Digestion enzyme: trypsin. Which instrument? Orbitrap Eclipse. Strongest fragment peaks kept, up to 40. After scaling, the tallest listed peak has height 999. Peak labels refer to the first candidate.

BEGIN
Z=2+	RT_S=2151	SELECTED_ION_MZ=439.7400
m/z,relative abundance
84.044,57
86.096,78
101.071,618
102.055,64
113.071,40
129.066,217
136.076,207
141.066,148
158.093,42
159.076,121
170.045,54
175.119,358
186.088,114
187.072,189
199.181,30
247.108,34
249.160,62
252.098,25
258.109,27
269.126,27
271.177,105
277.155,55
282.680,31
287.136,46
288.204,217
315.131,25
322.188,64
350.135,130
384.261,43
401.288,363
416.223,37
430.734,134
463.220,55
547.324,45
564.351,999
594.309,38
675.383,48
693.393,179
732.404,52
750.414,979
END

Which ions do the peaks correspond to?
175.12 → y1 +R
288.20 → y2 +I
401.29 → y3 +L
564.35 → y4 +Y
282.68 → y4++
693.39 → y5 +E
750.41 → y6 +G
129.07 → b2 +GA
186.09 → b3 +G
315.13 → b4 +E
271.18 → y2-NH3
384.26 → y3-NH3
547.32 → y4-NH3
675.38 → y5-H2O
732.40 → y6-H2O
101.07 → a2
158.09 → a3
287.14 → a4
430.73 → precursor-H2O++
159.08 → int. GE-CO
187.07 → int. GE
249.16 → int. YL-CO
258.11 → int. AGE
277.16 → int. YL
350.14 → int. GEY
463.22 → int. GEYL
84.04 → E-H2O immonium
86.10 → L/I immonium
102.06 → E immonium
136.08 → Y immonium

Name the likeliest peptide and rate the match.
1. GAGEYLIR (prob. 0.99)

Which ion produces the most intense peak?
That's y4 at m/z 564.351, in other words the last 4 residues (YLIR), charge 1+.